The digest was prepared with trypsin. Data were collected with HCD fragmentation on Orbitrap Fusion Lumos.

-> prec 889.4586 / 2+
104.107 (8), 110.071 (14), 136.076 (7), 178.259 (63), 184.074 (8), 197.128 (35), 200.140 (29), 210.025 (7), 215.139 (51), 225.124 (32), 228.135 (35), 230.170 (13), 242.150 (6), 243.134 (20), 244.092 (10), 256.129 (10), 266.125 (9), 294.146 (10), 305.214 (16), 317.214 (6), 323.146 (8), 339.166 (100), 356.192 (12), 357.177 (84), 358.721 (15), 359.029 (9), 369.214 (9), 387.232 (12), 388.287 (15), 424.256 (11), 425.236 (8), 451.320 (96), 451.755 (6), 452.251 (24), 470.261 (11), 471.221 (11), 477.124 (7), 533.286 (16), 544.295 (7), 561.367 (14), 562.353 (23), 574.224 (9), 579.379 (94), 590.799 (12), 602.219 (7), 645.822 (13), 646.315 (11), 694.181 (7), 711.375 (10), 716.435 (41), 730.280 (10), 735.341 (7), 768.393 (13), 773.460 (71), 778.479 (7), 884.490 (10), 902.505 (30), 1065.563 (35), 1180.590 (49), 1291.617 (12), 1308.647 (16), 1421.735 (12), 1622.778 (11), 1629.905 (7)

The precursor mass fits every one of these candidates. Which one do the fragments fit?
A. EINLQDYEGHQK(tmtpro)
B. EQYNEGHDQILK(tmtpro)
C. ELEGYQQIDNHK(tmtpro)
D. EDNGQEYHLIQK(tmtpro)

A; EINLQDYEGHQK(tmtpro). Count the b and y ions that match: 16 for A, 1 for B, 3 for C and 2 for D.

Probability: 99%
Assigned peaks: imm H (110.071); imm Y (136.076); IN-CO internal (200.140); a(2) (215.139); b(2)-H2O (225.124); IN internal (228.135); LQ internal (242.150); b(2) (243.134); QD internal (244.092); HQ internal (266.125); cleaved tag (305.214); GHQ internal (323.146); b(3)-H2O (339.166); NLQ internal (356.192); b(3) (357.177); y(1) (451.320); b(4)-H2O (452.251); b(4) (470.261); NLQD internal (471.221); y(6)++ (533.286); y(2)-H2O (561.367); y(2)-NH3 (562.353); y(2) (579.379); y(7)++ (590.799); y(8)-H2O++ (645.822); y(8)-NH3++ (646.315); y(9)++ (711.375); y(3) (716.435); y(10)++ (768.393); y(4) (773.460); y(5)-H2O (884.490); y(5) (902.505); y(6) (1065.563); y(7) (1180.590); y(8)-NH3 (1291.617); y(8) (1308.647); y(9) (1421.735)